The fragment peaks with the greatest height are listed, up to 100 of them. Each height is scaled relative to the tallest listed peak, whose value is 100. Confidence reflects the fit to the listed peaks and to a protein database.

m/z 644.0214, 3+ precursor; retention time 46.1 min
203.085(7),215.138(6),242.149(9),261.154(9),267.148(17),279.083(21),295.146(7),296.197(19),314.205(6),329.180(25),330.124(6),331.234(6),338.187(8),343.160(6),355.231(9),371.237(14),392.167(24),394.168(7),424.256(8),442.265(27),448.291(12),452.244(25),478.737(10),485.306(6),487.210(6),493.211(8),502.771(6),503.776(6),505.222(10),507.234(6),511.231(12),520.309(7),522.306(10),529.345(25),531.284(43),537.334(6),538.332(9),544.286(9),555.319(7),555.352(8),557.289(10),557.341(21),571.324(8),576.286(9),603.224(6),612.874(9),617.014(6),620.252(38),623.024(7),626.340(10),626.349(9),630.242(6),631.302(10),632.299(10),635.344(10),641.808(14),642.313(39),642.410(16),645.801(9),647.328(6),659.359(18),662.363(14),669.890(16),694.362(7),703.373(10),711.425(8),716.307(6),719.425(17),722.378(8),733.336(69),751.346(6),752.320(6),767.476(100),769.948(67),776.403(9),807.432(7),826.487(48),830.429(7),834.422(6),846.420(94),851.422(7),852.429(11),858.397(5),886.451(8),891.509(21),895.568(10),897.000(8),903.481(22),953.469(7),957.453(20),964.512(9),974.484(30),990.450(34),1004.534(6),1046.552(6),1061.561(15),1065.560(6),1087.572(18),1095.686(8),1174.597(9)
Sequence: MM(ox)LTVDQSLKPISVPVR (prob. 50%); else M(ox)MLTVDQSLKPISVPVR (prob. 45%)
Ion assignments (best match):
279.083,b2
296.197,int. VPV
314.205,int. LTV
329.180,int. QSL
343.160,int. VDQ
371.237,y3
392.167,b3
448.291,y8^2
493.211,b4
557.341,y5
669.890,y12^2
719.425,y13^2
767.476,y7
769.948,y14^2
826.487,y15^2
858.397,b8-CH4SO
895.568,y8
1095.686,y10

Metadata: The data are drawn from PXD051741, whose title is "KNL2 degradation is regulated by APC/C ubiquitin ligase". In terms of species, the sample is from Arabidopsis thaliana. Sample details: extract: IgG bead affinity purification, in-gel tryptic digest. Enzymatic digestion was performed using trypsin. Instrument: maXis.